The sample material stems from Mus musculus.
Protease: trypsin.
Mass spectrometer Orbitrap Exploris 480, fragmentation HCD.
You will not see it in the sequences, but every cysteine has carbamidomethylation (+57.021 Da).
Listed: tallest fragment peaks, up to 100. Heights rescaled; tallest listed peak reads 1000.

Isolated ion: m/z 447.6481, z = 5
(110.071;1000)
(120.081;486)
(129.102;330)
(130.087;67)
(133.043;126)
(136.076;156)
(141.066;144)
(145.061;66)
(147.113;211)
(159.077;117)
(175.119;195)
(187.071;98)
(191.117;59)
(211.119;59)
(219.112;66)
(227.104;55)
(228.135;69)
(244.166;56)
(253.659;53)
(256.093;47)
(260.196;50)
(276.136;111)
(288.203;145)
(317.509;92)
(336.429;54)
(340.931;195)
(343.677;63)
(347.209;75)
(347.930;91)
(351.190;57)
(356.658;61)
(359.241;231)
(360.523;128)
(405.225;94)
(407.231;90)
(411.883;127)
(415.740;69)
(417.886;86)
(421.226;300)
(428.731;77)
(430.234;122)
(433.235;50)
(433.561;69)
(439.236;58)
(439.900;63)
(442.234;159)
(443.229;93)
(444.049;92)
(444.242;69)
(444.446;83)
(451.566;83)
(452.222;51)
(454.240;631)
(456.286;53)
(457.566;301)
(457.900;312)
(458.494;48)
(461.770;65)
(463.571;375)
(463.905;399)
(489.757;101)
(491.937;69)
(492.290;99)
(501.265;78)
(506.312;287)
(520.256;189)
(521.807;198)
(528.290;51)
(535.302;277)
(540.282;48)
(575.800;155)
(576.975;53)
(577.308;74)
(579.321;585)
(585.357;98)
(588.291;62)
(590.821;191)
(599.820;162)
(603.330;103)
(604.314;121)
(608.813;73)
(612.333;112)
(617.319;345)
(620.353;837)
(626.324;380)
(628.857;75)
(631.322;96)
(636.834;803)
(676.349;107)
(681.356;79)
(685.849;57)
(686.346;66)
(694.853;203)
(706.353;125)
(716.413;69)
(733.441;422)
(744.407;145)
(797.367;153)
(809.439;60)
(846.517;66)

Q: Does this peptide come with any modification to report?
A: No.

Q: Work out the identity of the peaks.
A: imm(H) 110.071, imm(F) 120.081, y1 175.119, int. FA-CO 191.117, int. FA 219.112, int. LN 228.135, y4^2 253.659, y2 288.203, y3 359.241, b9^3 360.523, b11^3 417.886, b7^2 421.226, precursor-H2O^5 444.049, precursor-NH3^5 444.242, precursor-NH3^5 13C 444.446, b12^3 463.571, b12^3 13C 463.905, b8^2 489.757, y8^2 492.290, b13^3 501.265, y4 506.312, b9^2 540.282, b10^2 575.800, b15^3 576.975, b15^3 13C 577.308, y5-NH3 603.330, b11-H2O^2 617.319, y5 620.353, b11^2 626.324, y11^2 628.857, b12-H2O^2 685.849, b12-NH3^2 686.346, b12^2 694.853, y6-NH3 716.413, y6 733.441, y7 846.517

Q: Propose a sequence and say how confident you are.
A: RRPVMSNHTATHILNFALR [99%]

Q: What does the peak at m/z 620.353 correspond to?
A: m/z 620.353 is y5: the last 5 residues (NFALR), charge 1+.

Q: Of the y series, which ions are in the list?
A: y1, y2, y3, y4, y5, y6, y7, y8 and y11.